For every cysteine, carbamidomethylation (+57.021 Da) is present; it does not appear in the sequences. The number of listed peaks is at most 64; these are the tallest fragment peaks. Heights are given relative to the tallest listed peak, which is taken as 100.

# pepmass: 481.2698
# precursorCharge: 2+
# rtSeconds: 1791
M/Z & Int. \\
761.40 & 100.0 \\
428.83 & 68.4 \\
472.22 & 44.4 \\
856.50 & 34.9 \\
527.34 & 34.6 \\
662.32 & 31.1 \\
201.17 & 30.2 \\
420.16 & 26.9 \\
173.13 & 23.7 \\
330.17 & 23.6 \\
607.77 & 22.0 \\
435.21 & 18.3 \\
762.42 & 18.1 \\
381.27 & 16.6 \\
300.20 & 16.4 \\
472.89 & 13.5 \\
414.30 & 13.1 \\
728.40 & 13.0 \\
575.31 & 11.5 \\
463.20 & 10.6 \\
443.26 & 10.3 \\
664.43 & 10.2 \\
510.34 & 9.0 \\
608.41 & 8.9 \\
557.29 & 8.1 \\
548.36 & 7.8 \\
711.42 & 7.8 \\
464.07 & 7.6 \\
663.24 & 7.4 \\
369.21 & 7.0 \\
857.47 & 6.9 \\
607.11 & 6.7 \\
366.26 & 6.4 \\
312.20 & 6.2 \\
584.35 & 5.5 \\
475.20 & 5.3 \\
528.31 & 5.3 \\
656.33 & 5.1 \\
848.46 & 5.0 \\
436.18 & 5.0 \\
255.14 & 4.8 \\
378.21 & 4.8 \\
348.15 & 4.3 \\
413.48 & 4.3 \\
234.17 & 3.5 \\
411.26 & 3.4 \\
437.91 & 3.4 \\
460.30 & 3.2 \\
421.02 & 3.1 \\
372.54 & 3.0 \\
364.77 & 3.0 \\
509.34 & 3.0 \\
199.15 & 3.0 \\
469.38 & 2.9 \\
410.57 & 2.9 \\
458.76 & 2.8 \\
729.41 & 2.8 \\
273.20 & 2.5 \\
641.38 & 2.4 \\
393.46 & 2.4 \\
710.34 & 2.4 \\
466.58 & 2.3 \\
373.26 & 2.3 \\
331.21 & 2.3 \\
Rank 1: SLVNLGGSKS, 0.99
Formula: C40H72N12O15
Calculated mass: 960.5240 Da
Precursor mass error: +1.1 ppm
Explained intensity: 67%
Precursor neutral mass: 960.525 Da
Fragment ions:
  173.13 a2
  201.17 b2
  234.17 y2
  300.20 b3
  378.21 y4
  381.27 y8²⁺
  414.30 b4
  428.83 b9²⁺ or y9-H2O²⁺
  435.21 y5
  436.18 y5 M+1
  472.22 p-H2O²⁺
  509.34 b5-H2O
  510.34 b5-NH3
  527.34 b5
  528.31 b5 M+1
  548.36 y6
  584.35 b6
  641.38 b7
  662.32 y7
  663.24 y7 M+1
  710.34 b8-H2O
  711.42 b8-NH3
  728.40 b8
  729.41 b8 M+1
  761.40 y8
  762.42 y8 M+1
  856.50 b9

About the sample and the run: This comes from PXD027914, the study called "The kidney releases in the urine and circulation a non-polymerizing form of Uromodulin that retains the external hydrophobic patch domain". The material is from Homo sapiens. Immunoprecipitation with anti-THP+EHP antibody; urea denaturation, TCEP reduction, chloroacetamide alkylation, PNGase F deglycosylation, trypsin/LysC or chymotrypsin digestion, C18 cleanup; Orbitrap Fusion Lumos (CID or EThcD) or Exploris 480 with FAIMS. The digesting enzyme was trypsin. MS/MS fragmentation: CID. Expect fragment mass errors of up to 0.5 m/z.